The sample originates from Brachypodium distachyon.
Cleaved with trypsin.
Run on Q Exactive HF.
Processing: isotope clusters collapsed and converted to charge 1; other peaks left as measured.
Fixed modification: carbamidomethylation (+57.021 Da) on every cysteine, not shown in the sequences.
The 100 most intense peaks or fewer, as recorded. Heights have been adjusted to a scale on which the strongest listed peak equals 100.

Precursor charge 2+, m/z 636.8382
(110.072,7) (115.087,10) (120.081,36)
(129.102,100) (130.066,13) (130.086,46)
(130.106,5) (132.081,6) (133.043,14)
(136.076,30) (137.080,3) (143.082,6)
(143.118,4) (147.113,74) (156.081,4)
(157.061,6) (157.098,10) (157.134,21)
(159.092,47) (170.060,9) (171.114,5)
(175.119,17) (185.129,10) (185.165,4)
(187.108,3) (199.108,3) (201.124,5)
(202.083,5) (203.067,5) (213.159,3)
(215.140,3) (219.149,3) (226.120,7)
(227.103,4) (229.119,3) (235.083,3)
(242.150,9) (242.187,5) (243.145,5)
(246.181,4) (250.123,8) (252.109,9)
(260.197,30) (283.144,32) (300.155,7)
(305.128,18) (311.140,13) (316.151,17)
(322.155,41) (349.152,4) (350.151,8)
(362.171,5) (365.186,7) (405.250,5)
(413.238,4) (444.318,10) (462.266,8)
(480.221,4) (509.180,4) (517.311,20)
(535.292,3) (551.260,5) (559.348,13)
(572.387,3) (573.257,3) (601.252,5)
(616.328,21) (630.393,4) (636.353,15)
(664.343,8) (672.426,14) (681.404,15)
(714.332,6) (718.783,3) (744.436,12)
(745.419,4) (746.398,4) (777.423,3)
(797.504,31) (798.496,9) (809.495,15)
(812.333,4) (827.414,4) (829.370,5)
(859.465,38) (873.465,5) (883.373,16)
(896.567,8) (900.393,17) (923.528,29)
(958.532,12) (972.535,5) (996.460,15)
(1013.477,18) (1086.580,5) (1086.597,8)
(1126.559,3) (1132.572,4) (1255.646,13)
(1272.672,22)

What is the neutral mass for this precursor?
Applying (m/z − 1.00728) × 2 yields 1271.662 Da.

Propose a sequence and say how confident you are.
WYNHIDALLK
Conf.: 99%

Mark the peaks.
[(110.07, "imm(H)"), (129.10, "y1-H2O"), (130.09, "y1-NH3"), (130.11, "y1-H2O iso1"), (136.08, "imm(Y)"), (137.08, "imm(Y) iso1"), (147.11, "y1"), (159.09, "imm(W)"), (242.19, "y2-H2O"), (260.20, "y2"), (300.16, "IDA internal"), (322.16, "a2"), (349.15, "b5-NH3^2"), (350.15, "b2"), (405.25, "y7^2"), (413.24, "IDAL internal"), (444.32, "y4"), (462.27, "y8^2"), (480.22, "NHID internal"), (535.29, "y9-NH3^2"), (559.35, "y5"), (573.26, "a4"), (601.25, "b4"), (672.43, "y6"), (714.33, "b5"), (809.50, "y7"), (812.33, "b6-NH3"), (829.37, "b6"), (883.37, "b7-NH3"), (900.39, "b7"), (923.53, "y8"), (996.46, "b8-NH3"), (1013.48, "b8"), (1086.60, "y9"), (1126.56, "b9"), (1272.67, "parent")]

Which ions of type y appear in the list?
y1, y2, y4, y5, y6, y7, y8 and y9.

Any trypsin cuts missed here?
No.

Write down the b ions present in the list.
b2, b4, b5, b6, b7, b8 and b9.